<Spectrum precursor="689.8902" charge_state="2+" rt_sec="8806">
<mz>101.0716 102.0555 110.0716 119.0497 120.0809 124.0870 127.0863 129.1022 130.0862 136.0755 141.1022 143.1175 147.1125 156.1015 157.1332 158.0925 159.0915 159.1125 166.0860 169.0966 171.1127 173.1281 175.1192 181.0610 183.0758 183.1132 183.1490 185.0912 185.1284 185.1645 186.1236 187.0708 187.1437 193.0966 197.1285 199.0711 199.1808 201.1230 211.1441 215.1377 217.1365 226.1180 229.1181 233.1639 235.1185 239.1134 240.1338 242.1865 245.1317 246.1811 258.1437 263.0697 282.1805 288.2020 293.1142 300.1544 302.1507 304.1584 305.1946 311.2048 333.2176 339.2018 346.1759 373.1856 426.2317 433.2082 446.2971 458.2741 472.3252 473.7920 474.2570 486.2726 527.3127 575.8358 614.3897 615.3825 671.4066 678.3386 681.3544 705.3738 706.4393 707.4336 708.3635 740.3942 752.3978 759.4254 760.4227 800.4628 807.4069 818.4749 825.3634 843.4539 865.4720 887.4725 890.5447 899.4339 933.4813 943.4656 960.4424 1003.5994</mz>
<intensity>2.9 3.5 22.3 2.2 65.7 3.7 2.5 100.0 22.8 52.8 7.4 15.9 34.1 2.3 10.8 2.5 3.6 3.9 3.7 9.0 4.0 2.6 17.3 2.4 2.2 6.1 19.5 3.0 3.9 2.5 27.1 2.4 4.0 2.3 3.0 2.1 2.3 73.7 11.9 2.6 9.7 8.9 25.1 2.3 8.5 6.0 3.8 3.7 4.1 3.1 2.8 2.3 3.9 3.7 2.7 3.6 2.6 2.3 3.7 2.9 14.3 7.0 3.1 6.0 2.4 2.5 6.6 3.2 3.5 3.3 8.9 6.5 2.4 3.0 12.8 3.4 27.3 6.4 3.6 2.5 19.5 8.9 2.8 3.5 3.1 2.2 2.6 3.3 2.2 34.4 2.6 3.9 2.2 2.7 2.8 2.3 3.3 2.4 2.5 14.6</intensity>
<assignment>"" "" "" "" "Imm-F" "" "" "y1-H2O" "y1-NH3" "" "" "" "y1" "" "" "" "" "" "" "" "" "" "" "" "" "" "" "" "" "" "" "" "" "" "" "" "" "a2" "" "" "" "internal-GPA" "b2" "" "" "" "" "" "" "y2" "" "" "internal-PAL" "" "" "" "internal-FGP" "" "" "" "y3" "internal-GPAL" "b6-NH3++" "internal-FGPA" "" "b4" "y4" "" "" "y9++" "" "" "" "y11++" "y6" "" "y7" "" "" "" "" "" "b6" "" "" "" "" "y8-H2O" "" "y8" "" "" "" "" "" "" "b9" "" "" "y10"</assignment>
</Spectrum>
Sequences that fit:
1) DLFGKFGPALSVK: 0.99
Mods: none | Molecular formula: C66H103N15O17 | Calculated mass: 1377.7656 Da | Bonds covered: 10 of 12 | Order not fixed by the main ion series: D1-L2, P8-A9

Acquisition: The analysed material came from Homo sapiens. Proteome profiling of primary human endothelial cells and fibroblasts activated with interleukin 1-beta, fractionated into secreted, cytoplasmic and nuclear proteins and quantified label-free. This dataset holds the nuclear protein fraction of untreated (control) normal human dermal fibroblasts. enzyme=trypsin. Which fragmentation method? HCD.